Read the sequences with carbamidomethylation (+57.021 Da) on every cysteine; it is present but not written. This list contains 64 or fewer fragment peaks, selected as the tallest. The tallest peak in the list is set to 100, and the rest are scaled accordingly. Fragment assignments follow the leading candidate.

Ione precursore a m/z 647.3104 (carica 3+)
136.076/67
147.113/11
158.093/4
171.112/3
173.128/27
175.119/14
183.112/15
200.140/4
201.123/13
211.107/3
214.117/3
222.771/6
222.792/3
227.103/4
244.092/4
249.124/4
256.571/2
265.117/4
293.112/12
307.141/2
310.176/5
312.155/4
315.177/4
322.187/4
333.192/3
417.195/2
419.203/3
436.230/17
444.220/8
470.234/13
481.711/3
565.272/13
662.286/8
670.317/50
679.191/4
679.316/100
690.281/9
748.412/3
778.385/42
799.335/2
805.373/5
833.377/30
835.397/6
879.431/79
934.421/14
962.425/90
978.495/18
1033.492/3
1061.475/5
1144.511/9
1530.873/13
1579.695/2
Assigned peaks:
mz,ion
175.119,y1+
322.187,y2+
436.230,y3+
565.272,y4+
679.316,y5+
778.385,y6+
879.431,y7+
978.495,y8+
315.177,b3+
158.093,b3++
444.220,b4+
670.317,b6+
833.377,b7+
417.195,b7++
962.425,b8+
481.711,b8++
1061.475,b9+
419.203,y3-NH3+
662.286,y5-NH3+
1144.511,b10-H2O+
934.421,a8+
1033.492,a9+
173.128,VT-CO internal
183.112,VT-H2O internal
201.123,VT internal
214.117,VN internal
227.103,EP internal
244.092,NE internal
265.117,EY-CO internal
293.112,EY internal
136.076,immonium Y
Peptide: SAREPEYEVTVNENFR
Est. probability: 0.99
Other contenders: none found
Modifications: none | Calculated monoisotopic mass: 1938.9072 Da | Bonds covered: 12 of 15 | Measured neutral mass: 1938.909 Da

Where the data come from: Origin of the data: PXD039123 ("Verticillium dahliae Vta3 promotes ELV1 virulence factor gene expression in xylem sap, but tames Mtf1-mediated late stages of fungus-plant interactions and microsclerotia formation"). Sample from Verticillium dahliae JR2. Conditions of this sample: strain: JR2; material: mycelium; medium: potato dextrose medium; time: 5 days growth; extract: GFP-Trap pull-down eluate. The digest was prepared with trypsin. The peptides were measured on Q Exactive HF. Fragments with a clear isotope pattern were recalculated as singly charged ions.